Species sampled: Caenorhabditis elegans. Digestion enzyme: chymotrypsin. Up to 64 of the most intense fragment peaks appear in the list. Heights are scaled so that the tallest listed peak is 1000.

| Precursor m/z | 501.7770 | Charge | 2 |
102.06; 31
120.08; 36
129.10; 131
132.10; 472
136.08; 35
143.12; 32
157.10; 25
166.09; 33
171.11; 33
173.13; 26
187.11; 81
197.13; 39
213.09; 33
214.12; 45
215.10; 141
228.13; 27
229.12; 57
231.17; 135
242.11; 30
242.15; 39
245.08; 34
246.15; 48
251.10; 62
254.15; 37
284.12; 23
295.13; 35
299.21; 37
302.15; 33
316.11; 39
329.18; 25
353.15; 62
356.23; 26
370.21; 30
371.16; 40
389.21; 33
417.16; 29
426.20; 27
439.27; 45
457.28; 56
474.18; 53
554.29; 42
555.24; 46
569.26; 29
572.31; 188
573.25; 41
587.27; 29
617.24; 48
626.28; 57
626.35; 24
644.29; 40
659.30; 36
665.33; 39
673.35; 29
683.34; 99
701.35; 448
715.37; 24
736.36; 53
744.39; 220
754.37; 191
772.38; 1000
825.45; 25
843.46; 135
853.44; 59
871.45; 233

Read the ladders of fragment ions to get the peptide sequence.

Precursor neutral mass is 1001.539 Da (m/z 501.7770, charge state 2+).

Reading from the N-terminal end, the b series starts at a proton (1.007):
b? 299.21: +298.20 = a gap (residues unknown)
b? 356.23: +57.02 = G
b? 457.28: +101.05 = T
b? 572.31: +115.03 = D
b? 701.35: +129.04 = E
b? 772.38: +71.03 = A
b? 871.45: +99.07 = V
Subtract the last b ion from the whole peptide (MH+, less water): 113.09 = L/I

Together the steps give [298.20 Da]GTDEAVL, with each open stretch written as its mass. L = Leu or Ile.

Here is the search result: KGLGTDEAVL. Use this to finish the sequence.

298.20: KGL, 298.200 by calculation
Total: 1001.539 Da calculated, 1001.539 Da from the precursor.

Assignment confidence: 99%
Matched peaks:
- imm. E, 102.06
- y1, 132.10
- int. GL-CO, 143.12
- int. GL, 171.11
- int. GLG, 228.13
- y2, 231.17
- int. DE, 245.08
- b3, 299.21
- int. DEA, 316.11
- int. GLGT, 329.18
- b4, 356.23
- int. TDEA, 417.16
- b5-H2O, 439.27
- b5, 457.28
- b6-H2O, 554.29
- b6, 572.31
- a7, 673.35
- b7-H2O, 683.34
- b7, 701.35
- a8, 744.39
- b8-H2O, 754.37
- b8, 772.38
- a9, 843.46
- b9-H2O, 853.44
- b9, 871.45